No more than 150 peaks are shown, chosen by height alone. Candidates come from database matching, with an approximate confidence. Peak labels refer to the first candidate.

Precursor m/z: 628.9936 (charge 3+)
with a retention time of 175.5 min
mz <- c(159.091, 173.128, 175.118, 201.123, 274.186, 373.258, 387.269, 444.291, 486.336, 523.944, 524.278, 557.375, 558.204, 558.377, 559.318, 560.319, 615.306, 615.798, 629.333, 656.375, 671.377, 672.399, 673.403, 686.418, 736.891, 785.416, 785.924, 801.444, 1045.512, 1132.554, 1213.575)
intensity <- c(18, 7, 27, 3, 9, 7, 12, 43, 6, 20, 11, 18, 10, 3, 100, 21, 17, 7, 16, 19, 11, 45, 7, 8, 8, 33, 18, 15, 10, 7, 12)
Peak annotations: 159.091 is imm. W; 175.118 is y1; 274.186 is y2; 373.258 is y3; 444.291 is y4; 558.204 is int(PSDEE); 559.318 is y5; 560.319 is y5 isotope; 615.306 is y11++; 656.375 is b5; 672.399 is y6; 673.403 is y6 isotope; 801.444 is y7; 1045.512 is y9; 1132.554 is y10; 1213.575 is b10
Putative IDs:
  LKDIWPSDEEIDAVVR, 0.99
Modified residues: none | Elemental formula: C84H133N21O28 | Calculated mass: 1883.9629 Da | Matched intensity: 67% | From protein: aconitate hydratase (acnA-II, Q88KF4) | Organism: Pseudomonas putida | Order not fixed by the main ion series: L1-W5, D8-E9

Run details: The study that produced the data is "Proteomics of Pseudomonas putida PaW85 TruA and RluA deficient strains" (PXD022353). In terms of species, the sample is from Pseudomonas putida KT2440. Recorded for this sample: strain: PaW85 (KT2440 isogenic); material: whole cells; genotype: truA deletion; medium: M9 glucose + casamino acids; time: mid-log phase. Proteins were subjected to digestion with trypsin. The experiment used LTQ Orbitrap XL as its mass spectrometer.